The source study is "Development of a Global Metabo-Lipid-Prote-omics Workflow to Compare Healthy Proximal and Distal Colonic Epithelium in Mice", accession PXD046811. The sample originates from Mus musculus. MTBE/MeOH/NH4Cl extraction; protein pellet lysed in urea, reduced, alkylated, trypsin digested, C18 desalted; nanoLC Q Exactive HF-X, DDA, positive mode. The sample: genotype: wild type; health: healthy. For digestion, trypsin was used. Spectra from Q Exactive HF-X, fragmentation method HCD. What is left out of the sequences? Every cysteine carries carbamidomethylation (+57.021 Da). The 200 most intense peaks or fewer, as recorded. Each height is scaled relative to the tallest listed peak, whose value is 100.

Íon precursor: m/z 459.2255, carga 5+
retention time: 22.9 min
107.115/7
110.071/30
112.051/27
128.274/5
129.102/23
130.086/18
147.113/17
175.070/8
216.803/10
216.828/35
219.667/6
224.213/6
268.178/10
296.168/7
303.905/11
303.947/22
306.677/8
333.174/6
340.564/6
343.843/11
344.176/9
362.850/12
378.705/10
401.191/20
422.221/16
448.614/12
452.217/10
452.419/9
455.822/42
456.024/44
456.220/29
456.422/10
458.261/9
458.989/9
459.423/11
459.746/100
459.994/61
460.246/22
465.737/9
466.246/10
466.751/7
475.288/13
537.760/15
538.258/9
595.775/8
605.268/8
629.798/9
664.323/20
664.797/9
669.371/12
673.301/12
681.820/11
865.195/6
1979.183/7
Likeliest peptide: KRPPSDIHDGDGSSSSGHQSLK (0.90)
Modifications: none
Elemental formula: C93H150N32O36
Explained intensity: 35%
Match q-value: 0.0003
Order taken from the database: K1-P4, S5-D11, G12-S13, Q19-L21
Peak assignments: y1 at 147.11, y4 at 475.29, y5++ at 306.68, y6 at 669.37, y7++ at 378.71, y8++ at 422.22, y9++ at 465.74, y11++ at 537.76, y18+++ at 605.27, b13++ at 681.82, y1-H2O at 129.10, y1-NH3 at 130.09, b2-NH3 at 268.18, b12-NH3++ at 629.80, p-NH3^5 at 455.82, imm. H at 110.07, p-NH3^5 13C at 456.02, y11++ 13C at 538.26